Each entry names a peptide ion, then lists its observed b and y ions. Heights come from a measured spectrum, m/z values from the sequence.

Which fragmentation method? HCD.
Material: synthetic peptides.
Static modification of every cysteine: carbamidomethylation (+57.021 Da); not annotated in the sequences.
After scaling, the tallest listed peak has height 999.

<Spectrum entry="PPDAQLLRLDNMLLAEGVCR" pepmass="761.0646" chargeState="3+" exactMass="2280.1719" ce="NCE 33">
<mz_values>104.0514 175.1190 195.1128 310.1397 335.1496 381.1768 402.7053 446.2560 491.2395 509.2354 560.3115 617.3329 620.2820 622.3195 682.8532 691.3192 735.4036 739.3952 773.8951 795.9373 804.4033 830.4371 831.4558 886.9791 917.4873 924.4879 951.0084 986.5270 1044.0404 1048.5278 1092.5668 1162.5707 1277.5977</mz_values>
<intensity_values>56 200 50 98 55 64 32 47 401 53 306 116 249 44 198 539 33 222 63 72 500 106 64 100 173 43 119 355 352 51 999 187 32</intensity_values>
<annotation>"imm(M)" "y1" "b2" "b3" "y2" "b4" "y7^2" "b8^2" "y4" "b5" "b10^2" "b11^2" "y5" "b6" "b12^2" "y6" "b7" "b13^2" "y13^2" "b14^2" "y7" "y14^2" "b15^2" "y15^2" "y8" "b17^2" "y16^2" "y17^2" "y18^2" "y9" "y19^2" "y10" "y11"</annotation>
</Spectrum>

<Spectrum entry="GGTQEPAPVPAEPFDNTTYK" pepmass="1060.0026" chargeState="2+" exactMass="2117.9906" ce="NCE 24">
<mz_values>147.1128 216.0979 310.1761 344.1565 411.2238 473.1991 512.2715 570.2518 626.3144 641.2889 641.8011 691.3353 738.3417 739.8618 741.3414 775.3803 823.9067 837.4101 888.4098 888.4280 934.4629 952.4573 985.4625 1002.9811 1005.5000 1031.4918 1114.5051 1134.5426 1185.5422 1282.5950 1378.6637 1381.6635 1478.7162 1493.6907 1549.7533 1646.8060 1775.8486 1809.8290 1972.8923</mz_values>
<intensity_values>34 23 34 60 41 389 18 41 81 401 86 5 23 113 33 17 659 662 78 78 8 23 320 8 46 4 69 135 23 999 9 24 430 7 51 402 21 7 6</intensity_values>
<annotation>"y1" "b3" "y2" "b4" "y3" "b5" "y4" "b6" "y5" "b7" "y11^2" "y12^2" "b8" "y13^2" "y6" "y14^2" "y15^2" "b9" "y7" "y16^2" "b10" "y17^2" "y8" "y18^2" "b11" "y19^2" "y9" "b12" "y10" "y11" "b14" "y12" "y13" "b15" "y14" "y15" "y16" "b18" "b19"</annotation>
</Spectrum>

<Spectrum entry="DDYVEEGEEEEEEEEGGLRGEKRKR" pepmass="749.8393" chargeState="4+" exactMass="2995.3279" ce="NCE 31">
<mz_values>175.1190 231.0612 294.2086 394.1245 493.1929 578.8547 622.2355 643.3760 644.3241 687.3383 707.8973 730.3525 749.3596 772.4186 792.3738 835.3881 836.9399 868.4108 901.4612 922.7653 965.9825 1030.5038 1123.5358 1188.0571</mz_values>
<intensity_values>78 104 48 261 54 35 23 52 67 115 50 40 999 55 382 802 84 435 119 81 114 91 74 36</intensity_values>
<annotation>"y1" "b2" "y4^2" "b3" "b4" "y10^2" "b5" "y11^2" "y16^3" "y17^3" "y12^2" "y18^3" "y19^3" "y13^2" "y20^3" "y21^3" "y14^2" "y22^3" "y15^2" "y23^3" "y16^2" "y17^2" "y19^2" "y20^2"</annotation>
</Spectrum>

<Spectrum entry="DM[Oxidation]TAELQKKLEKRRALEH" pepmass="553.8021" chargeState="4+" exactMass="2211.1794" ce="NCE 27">
<mz_values>156.0768 263.0696 364.1173 435.1544 455.2725 469.9563 512.6425 519.7938 550.3372 576.3358 593.3514 617.0304 640.3833 650.7130 652.3317 686.3773 699.7247 704.4308 768.4601 825.0021 889.5234</mz_values>
<intensity_values>91 154 30 5 101 5 9 44 65 12 86 290 27 999 14 13 13 31 21 16 17</intensity_values>
<annotation>"y1" "b2" "b3" "b4" "y7^2" "y11^3" "y12^3" "y8^2" "y13^3" "y9^2" "y14^3" "y15^3" "y10^2" "y16^3" "b11^2" "b17^3" "y17^3" "y11^2" "y12^2" "y13^2" "y14^2"</annotation>
</Spectrum>

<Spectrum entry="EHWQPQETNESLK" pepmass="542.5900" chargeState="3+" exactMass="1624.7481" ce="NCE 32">
<mz_values>147.1128 260.1969 267.1088 339.6534 346.1847 347.2289 453.1881 476.2715 523.2617 581.2466 590.3144 691.3621 806.3580 820.4047 948.4633</mz_values>
<intensity_values>398 141 738 63 41 281 714 148 462 999 354 774 69 974 135</intensity_values>
<annotation>"y1" "y2" "b2" "b5^2" "y6^2" "y3" "b3" "y4" "y9^2" "b4" "y5" "y6" "b6" "y7" "y8"</annotation>
</Spectrum>

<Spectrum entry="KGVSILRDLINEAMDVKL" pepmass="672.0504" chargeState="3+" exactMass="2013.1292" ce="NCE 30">
<mz_values>132.1019 186.1237 260.1969 285.1921 359.2653 372.2242 377.7503 435.2638 474.2922 485.3082 491.8058 548.3478 605.3693 669.8906 676.3698 705.4092 765.4214 770.9294 805.4124 821.9634 828.4429 865.4795 877.9771 915.0137 919.4553 943.5244 1095.6885</mz_values>
<intensity_values>48 10 214 24 226 8 8 27 10 10 25 63 57 136 17 196 21 72 12 25 999 62 278 37 28 186 26</intensity_values>
<annotation>"y1" "b2" "y2" "b3" "y3" "b4" "b7^2" "b8^2" "y4" "b5" "b9^2" "b10^2" "b11^2" "b12^2" "y6" "b13^2" "y13^2" "b14^2" "y7" "y14^2" "b15^2" "y15^2" "b16^2" "y16^2" "y8" "y17^2" "b10"</annotation>
</Spectrum>

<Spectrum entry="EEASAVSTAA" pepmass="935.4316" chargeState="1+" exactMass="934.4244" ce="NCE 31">
<mz_values>161.0921 259.0925 262.1397 330.1296 417.1616 488.1987 587.2672</mz_values>
<intensity_values>109 646 134 999 359 926 588</intensity_values>
<annotation>"y2" "b2" "y3" "b3" "b4" "b5" "b6"</annotation>
</Spectrum>

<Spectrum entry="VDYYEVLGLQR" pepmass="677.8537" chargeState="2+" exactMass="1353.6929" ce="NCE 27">
<mz_values>175.1190 215.1026 303.1775 378.1660 416.2616 473.2831 489.2744 541.2293 570.8060 586.3671 670.2719 685.4355 769.3403 814.4781 882.4244 977.5414 1052.5299 1140.6047 1255.6317</mz_values>
<intensity_values>80 209 111 372 83 958 15 61 76 784 240 683 96 999 41 751 13 319 204</intensity_values>
<annotation>"y1" "b2" "y2" "b3" "y3" "y4" "y8^2" "b4" "y9^2" "y5" "b5" "y6" "b6" "y7" "b7" "y8" "b9" "y9" "y10"</annotation>
</Spectrum>

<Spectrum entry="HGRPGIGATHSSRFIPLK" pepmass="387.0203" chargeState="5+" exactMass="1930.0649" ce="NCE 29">
<mz_values>147.1128 176.0980 179.1284 260.1969 328.8423 338.1879 357.2496 357.8529 362.2136 373.7065 424.2303 430.7713 438.5823 438.8973 474.2873 487.9201 525.6148 542.8167 657.3699 675.3685 731.3765 746.4056</mz_values>
<intensity_values>944 36 36 363 95 328 245 43 147 562 514 82 41 350 520 572 999 114 93 110 82 95</intensity_values>
<annotation>"y1" "b3^2" "y3^2" "y2" "b10^3" "b7^2" "y3" "b11^3" "y9^3" "b8^2" "b9^2" "y7^2" "y12^3" "b13^3" "y8^2" "b14^3" "b15^3" "y9^2" "y12^2" "b7" "b14^2" "b8"</annotation>
</Spectrum>